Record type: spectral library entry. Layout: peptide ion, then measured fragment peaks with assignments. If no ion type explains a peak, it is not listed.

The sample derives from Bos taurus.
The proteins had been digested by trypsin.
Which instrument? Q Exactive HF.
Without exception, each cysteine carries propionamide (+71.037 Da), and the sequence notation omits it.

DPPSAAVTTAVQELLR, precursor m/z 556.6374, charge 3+
    mz: 658.387 | abundance: 100 | ann: y5
    mz: 185.092 | abundance: 65 | ann: a2
    mz: 757.456 | abundance: 63 | ann: y6
    mz: 530.330 | abundance: 53 | ann: y4
    mz: 175.119 | abundance: 41 | ann: y1
    mz: 288.202 | abundance: 39 | ann: y2
    mz: 638.314 | abundance: 38 | ann: b7
    mz: 828.492 | abundance: 32 | ann: y7
    mz: 539.245 | abundance: 27 | ann: b6
    mz: 213.087 | abundance: 26 | ann: b2
    mz: 911.442 | abundance: 23 | ann: b10
    mz: 401.288 | abundance: 22 | ann: y3
    mz: 929.545 | abundance: 22 | ann: y8
    mz: 320.692 | abundance: 19 | ann: y5-H2O++
    mz: 327.167 | abundance: 19 | ann: internal PSAA
    mz: 228.134 | abundance: 17 | ann: internal VQ
    mz: 641.363 | abundance: 15 | ann: y5-NH3
    mz: 721.352 | abundance: 14 | ann: b8-H2O
    mz: 227.175 | abundance: 14 | ann: internal LL
    mz: 1030.576 | abundance: 13 | ann: y9
    mz: 199.180 | abundance: 13 | ann: internal LL-CO
    mz: 739.358 | abundance: 13 | ann: b8
    mz: 201.123 | abundance: 12 | ann: internal VT
    mz: 200.139 | abundance: 11 | ann: internal VQ-CO
    mz: 893.439 | abundance: 11 | ann: b10-H2O
    mz: 256.129 | abundance: 11 | ann: internal PSA
    mz: 640.384 | abundance: 11 | ann: y5-H2O
    mz: 822.400 | abundance: 10 | ann: b9-H2O
    mz: 173.092 | abundance: 10 | ann: internal TA
    mz: 840.408 | abundance: 10 | ann: b9
    mz: 424.218 | abundance: 10 | ann: internal PPSAA
    mz: 145.097 | abundance: 8 | ann: internal TA-CO
    mz: 299.170 | abundance: 8 | ann: internal AVQ
    mz: 258.108 | abundance: 8 | ann: internal QE
Match probability: 0.99

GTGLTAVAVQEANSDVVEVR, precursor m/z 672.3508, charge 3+
    mz: 917.468 | abundance: 100 | ann: y8
    mz: 601.367 | abundance: 74 | ann: y5
    mz: 502.297 | abundance: 71 | ann: y4
    mz: 175.119 | abundance: 69 | ann: y1
    mz: 274.186 | abundance: 59 | ann: y2
    mz: 900.484 | abundance: 48 | ann: y17++
    mz: 198.086 | abundance: 44 | ann: b3-H2O
    mz: 716.397 | abundance: 43 | ann: y6
    mz: 988.503 | abundance: 40 | ann: y9
    mz: 803.430 | abundance: 35 | ann: y7
    mz: 215.139 | abundance: 30 | ann: internal LT
    mz: 843.943 | abundance: 29 | ann: y16++
    mz: 403.227 | abundance: 29 | ann: y3
    mz: 653.353 | abundance: 29 | ann: b8-H2O
    mz: 143.118 | abundance: 28 | ann: internal GL-CO
    mz: 197.129 | abundance: 28 | ann: internal LT-H2O
    mz: 258.109 | abundance: 28 | ann: internal QE
    mz: 159.076 | abundance: 28 | ann: b2
    mz: 1117.551 | abundance: 28 | ann: y10
    mz: 582.323 | abundance: 26 | ann: b7-H2O
    mz: 301.187 | abundance: 24 | ann: y5++
    mz: 1228.594 | abundance: 24 | ann: y11-NH3
    mz: 171.112 | abundance: 23 | ann: internal GL
    mz: 971.471 | abundance: 23 | ann: y9-NH3
    mz: 272.162 | abundance: 23 | ann: internal TGL
    mz: 600.328 | abundance: 22 | ann: b7
    mz: 614.298 | abundance: 21 | ann: y11-H2O++
Match probability: 0.99

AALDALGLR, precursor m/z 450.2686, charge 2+
    mz: 86.097 | abundance: 100 | ann: immonium L/I
    mz: 143.081 | abundance: 15 | ann: b2
    mz: 115.086 | abundance: 15 | ann: a2
    mz: 529.343 | abundance: 14 | ann: y5
    mz: 644.369 | abundance: 12 | ann: y6
    mz: 175.119 | abundance: 9 | ann: y1
    mz: 345.224 | abundance: 8 | ann: y3
    mz: 757.457 | abundance: 5 | ann: y7
    mz: 328.192 | abundance: 4 | ann: y3-NH3
Match probability: 0.99

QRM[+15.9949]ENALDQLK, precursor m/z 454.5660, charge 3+
    mz: 129.102 | abundance: 100 | ann: y1-H2O
    mz: 503.283 | abundance: 66 | ann: y4
    mz: 147.112 | abundance: 52 | ann: y1
    mz: 130.086 | abundance: 39 | ann: y1-NH3
    mz: 616.366 | abundance: 31 | ann: y5
    mz: 260.198 | abundance: 22 | ann: y2
    mz: 687.402 | abundance: 18 | ann: y6
    mz: 101.071 | abundance: 16 | ann: a1
    mz: 388.256 | abundance: 15 | ann: y3
    mz: 357.176 | abundance: 13 | ann: internal LDQ
    mz: 329.143 | abundance: 11 | ann: b5-H2O++
    mz: 746.328 | abundance: 11 | ann: b6
    mz: 371.228 | abundance: 10 | ann: y3-NH3
    mz: 102.055 | abundance: 10 | ann: immonium E
    mz: 329.636 | abundance: 9 | ann: b5-NH3++
    mz: 415.178 | abundance: 9 | ann: b3-NH3
    mz: 281.126 | abundance: 8 | ann: b4++
    mz: 338.147 | abundance: 8 | ann: b5++
    mz: 365.154 | abundance: 8 | ann: b6-NH3++
    mz: 561.242 | abundance: 8 | ann: b4
    mz: 675.289 | abundance: 8 | ann: b5
    mz: 729.294 | abundance: 8 | ann: b6-NH3
Match probability: 0.99

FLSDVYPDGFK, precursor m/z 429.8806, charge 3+
    mz: 136.076 | abundance: 100 | ann: immonium Y
    mz: 563.282 | abundance: 31 | ann: y5
    mz: 120.081 | abundance: 21 | ann: immonium F
    mz: 351.203 | abundance: 15 | ann: y3
    mz: 282.145 | abundance: 13 | ann: y5++
    mz: 261.160 | abundance: 11 | ann: b2
    mz: 466.229 | abundance: 11 | ann: y4
    mz: 147.113 | abundance: 10 | ann: y1
    mz: 233.165 | abundance: 10 | ann: a2
    mz: 270.109 | abundance: 9 | ann: internal PDG
    mz: 129.102 | abundance: 9 | ann: y1-H2O
    mz: 302.134 | abundance: 7 | ann: internal SDV
    mz: 463.218 | abundance: 7 | ann: b4
    mz: 213.087 | abundance: 6 | ann: internal PD
    mz: 449.204 | abundance: 6 | ann: y4-NH3
    mz: 534.292 | abundance: 5 | ann: a5
    mz: 562.286 | abundance: 4 | ann: b5
    mz: 445.203 | abundance: 4 | ann: b4-H2O
    mz: 417.176 | abundance: 4 | ann: internal PDGF
    mz: 294.185 | abundance: 4 | ann: y2
    mz: 130.086 | abundance: 3 | ann: y1-NH3
    mz: 316.149 | abundance: 3 | ann: internal LSD
Match probability: 0.99